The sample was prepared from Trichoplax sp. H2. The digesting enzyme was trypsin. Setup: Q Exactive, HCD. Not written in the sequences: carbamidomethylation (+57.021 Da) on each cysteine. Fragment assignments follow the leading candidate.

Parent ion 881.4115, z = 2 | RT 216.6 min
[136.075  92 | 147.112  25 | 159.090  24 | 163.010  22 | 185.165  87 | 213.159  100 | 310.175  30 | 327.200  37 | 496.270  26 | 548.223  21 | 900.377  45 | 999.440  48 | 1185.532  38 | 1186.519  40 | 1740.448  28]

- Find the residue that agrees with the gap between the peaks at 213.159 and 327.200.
  The gap comes to 114.041. The residue that fits is asparagine (N), residue mass 114.043.

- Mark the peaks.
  {"136.075": "imm(Y)", "147.112": "y(1)", "159.090": "imm(W)", "185.165": "a(2)", "213.159": "b(2)", "310.175": "y(2)", "327.200": "b(3)", "496.270": "y(4)", "900.377": "y(7)", "999.440": "y(8)", "1185.532": "y(9)"}

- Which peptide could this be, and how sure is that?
  1. VLNSYWVCEDSVYK: secure